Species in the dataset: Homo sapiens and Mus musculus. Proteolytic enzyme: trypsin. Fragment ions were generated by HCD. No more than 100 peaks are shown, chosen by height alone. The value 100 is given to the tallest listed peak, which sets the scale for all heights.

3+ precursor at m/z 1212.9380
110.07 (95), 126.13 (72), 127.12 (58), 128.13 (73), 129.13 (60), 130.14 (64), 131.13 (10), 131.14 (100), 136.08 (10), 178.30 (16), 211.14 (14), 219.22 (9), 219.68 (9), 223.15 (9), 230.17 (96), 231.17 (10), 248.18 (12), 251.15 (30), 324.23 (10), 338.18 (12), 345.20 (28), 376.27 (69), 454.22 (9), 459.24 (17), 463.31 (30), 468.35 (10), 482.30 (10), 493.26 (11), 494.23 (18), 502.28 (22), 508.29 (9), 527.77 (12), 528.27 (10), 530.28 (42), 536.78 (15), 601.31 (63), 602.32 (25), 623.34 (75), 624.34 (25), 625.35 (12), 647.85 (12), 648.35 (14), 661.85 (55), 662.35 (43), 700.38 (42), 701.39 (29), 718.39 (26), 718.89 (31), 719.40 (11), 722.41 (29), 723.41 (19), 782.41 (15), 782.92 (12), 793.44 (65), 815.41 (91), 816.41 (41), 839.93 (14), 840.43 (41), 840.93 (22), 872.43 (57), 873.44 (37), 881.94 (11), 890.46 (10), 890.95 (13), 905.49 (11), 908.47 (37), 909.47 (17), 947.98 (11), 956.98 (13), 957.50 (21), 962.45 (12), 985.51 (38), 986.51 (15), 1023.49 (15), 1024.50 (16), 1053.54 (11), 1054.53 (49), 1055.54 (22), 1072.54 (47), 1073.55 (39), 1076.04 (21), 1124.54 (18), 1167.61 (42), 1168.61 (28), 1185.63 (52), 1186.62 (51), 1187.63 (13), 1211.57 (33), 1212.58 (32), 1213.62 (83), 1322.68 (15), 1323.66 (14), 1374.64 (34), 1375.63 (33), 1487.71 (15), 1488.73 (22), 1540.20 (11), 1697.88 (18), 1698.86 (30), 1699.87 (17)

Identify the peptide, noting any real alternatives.
(tmt)-DNAAVDGISLHLQDTC(cam)PLLYSTDDAVC(cam)SK(tmt) (confidence 99%)

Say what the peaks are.
110.07 [imm. H]; 126.13 [tag reporter]; 127.12 [tag reporter]; 128.13 [tag reporter]; 129.13 [tag reporter]; 130.14 [tag reporter]; 131.14 [tag reporter]; 136.08 [imm. Y]; 211.14 [PL internal]; 223.15 [y2-H2O 2+]; 230.17 [tag ion]; 231.17 [tag ion isotope]; 251.15 [LH internal]; 324.23 [PLL internal]; 338.18 [SLH internal]; 345.20 [b1]; 376.27 [y1]; 459.24 [b2]; 463.31 [y2]; 494.23 [HLQD internal]; 502.28 [a3]; 530.28 [b3]; 601.31 [b4]; 602.32 [b4 isotope]; 623.34 [y3]; 624.34 [y3 isotope]; 661.85 [b11 2+]; 662.35 [b11 2+ isotope]; 700.38 [b5]; 701.39 [b5 isotope]; 718.39 [b12 2+]; 718.89 [b12 2+ isotope]; 719.40 [b12 2+ 2nd isotope]; 722.41 [y4]; 723.41 [y4 isotope]; 782.41 [b13 2+]; 793.44 [y5]; 815.41 [b6]; 816.41 [b6 isotope]; 839.93 [b14 2+]; 840.43 [y13-H2O 2+]; 840.93 [y13-H2O 2+ isotope]; 872.43 [b7]; 881.94 [b15-NH3 2+]; 890.46 [b15 2+]; 890.95 [b15 2+ isotope]; 908.47 [y6]; 909.47 [y6 isotope]; 985.51 [b8]; 986.51 [b8 isotope]; 1023.49 [y7]; 1024.50 [y7 isotope]; 1054.53 [b9-H2O]; 1055.54 [b9-H2O isotope]; 1072.54 [b9]; 1073.55 [b9 isotope]; 1124.54 [y8]; 1167.61 [b10-H2O]; 1168.61 [b10-H2O isotope]; 1185.63 [b10]; 1186.62 [b10 isotope]; 1187.63 [b10 2nd isotope]; 1322.68 [b11]; 1374.64 [y10]; 1375.63 [y10 isotope]; 1487.71 [y11]

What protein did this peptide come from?
Nuclear pore complex protein Nup155 (Nup155, Q99P88, Mus musculus), residues 848 to 876.

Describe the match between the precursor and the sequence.
Against the calculated m/z of 1212.9357, the error is +1.9 ppm.

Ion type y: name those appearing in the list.
y1, y2, y3, y4, y5, y6, y7, y8, y10 and y11.